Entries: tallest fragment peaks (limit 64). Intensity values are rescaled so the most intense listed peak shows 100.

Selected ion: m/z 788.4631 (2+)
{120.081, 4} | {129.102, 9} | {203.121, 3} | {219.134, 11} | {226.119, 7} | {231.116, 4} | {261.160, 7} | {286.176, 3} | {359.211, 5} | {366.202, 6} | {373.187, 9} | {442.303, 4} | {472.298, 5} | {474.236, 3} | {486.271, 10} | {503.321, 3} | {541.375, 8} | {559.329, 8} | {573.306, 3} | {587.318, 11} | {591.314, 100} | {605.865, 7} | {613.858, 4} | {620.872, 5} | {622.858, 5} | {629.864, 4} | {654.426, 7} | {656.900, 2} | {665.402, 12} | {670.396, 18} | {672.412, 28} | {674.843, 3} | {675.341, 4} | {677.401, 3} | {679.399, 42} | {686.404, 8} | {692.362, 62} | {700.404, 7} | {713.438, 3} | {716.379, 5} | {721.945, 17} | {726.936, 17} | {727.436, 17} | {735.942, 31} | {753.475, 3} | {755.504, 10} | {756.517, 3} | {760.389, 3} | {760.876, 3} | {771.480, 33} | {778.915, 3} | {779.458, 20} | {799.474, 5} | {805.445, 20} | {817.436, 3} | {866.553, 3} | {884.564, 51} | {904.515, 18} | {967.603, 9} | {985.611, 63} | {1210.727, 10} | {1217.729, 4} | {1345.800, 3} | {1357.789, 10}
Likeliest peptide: MVKLSIVLTPQFLS
How sure: 0.99
Also possible: none found
Elemental formula: C74H126N16O19S
Calculated mass: 1574.9106 Da
Error: +0.7 ppm
Intensity explained: 81%
Backbone bonds with an ion: 11 of 13
Marked peaks: 120.081 F immonium | 203.121 a2 | 219.134 y2 | 226.119 int. PQ | 231.116 b2 | 261.160 int. FL | 359.211 b3 | 366.202 y3 | 373.187 int. PQF | 442.303 int. KLSI | 472.298 b4 | 474.236 int. TPQF | 486.271 int. PQFL | 559.329 b5 | 573.306 y5-18 | 591.314 y5 | 605.865 b11^2 | 670.396 b12-18^2 | 672.412 b6 | 675.341 y6-17 | 679.399 b12^2 | 692.362 y6 | 726.936 b13-18^2 | 727.436 b13-18^2 iso1 | 735.942 b13^2 | 753.475 b7-18 | 771.480 b7 | 779.458 prec-18^2 | 805.445 y7 | 866.553 b8-18 | 884.564 b8 | 904.515 y8 | 967.603 b9-18 | 985.611 b9 | 1210.727 b11 | 1345.800 y12 | 1357.789 b12

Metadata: Sample details: run type: standard. Fragmentation was done with HCD. Source: synthetic peptides.